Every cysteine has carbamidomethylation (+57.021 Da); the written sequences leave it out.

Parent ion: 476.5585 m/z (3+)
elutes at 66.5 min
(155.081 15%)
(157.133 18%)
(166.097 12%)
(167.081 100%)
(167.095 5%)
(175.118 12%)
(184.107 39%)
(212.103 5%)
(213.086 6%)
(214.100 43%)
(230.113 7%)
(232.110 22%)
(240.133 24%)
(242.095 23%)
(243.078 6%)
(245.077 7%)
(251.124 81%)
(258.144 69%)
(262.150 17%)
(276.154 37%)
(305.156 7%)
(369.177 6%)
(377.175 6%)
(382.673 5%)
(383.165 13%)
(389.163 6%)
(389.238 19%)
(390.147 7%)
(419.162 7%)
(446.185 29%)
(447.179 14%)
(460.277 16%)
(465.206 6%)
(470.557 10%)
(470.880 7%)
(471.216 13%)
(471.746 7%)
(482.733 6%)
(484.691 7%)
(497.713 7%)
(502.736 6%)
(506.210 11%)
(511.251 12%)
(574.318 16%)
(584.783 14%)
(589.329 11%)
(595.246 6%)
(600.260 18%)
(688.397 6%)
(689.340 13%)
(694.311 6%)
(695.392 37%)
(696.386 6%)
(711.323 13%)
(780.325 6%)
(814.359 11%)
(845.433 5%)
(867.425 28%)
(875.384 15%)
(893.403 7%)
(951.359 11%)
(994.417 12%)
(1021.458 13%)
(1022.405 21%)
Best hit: QMFGPGVDNAIEK + a sodium ion in place of a proton (+21.982 Da) (site open)
Estimated confidence: 90%
Next best: none
What each peak is: 276.15 -> y2 +EK, 389.24 -> y3 +I, 460.28 -> y4 +A, 574.32 -> y5 +N, 711.32 -> y6 +D[+21.9819], 867.43 -> y8 +GV, 482.73 -> y9^2 +P, 511.25 -> y10^2 +G, 584.78 -> y11^2 +F, 258.14 -> y2-H2O, 694.31 -> y6-NH3, 502.74 -> y10-NH3^2, 242.10 -> b2-H2O, 243.08 -> b2-NH3, 389.16 -> b3-H2O, 390.15 -> b3-NH3, 446.19 -> b4-H2O, 600.26 -> b6-H2O, 951.36 -> b9-NH3, 1022.41 -> b10-NH3, 232.11 -> a2, 470.56 -> precursor-H2O^3, 470.88 -> precursor-NH3^3, 212.10 -> GPG internal

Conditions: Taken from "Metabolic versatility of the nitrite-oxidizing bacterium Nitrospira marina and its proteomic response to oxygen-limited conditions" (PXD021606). The sample was obtained from Nitrospira marina Nb-295. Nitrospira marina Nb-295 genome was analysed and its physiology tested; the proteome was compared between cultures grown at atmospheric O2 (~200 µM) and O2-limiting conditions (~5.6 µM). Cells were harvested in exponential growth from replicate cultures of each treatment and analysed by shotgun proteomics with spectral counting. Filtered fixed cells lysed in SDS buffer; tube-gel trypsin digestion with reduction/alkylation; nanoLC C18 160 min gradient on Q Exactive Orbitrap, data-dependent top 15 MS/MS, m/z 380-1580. Conditions of this sample: strain: Nb-295; material: cells. Digestion enzyme: trypsin. The instrument was Q Exactive.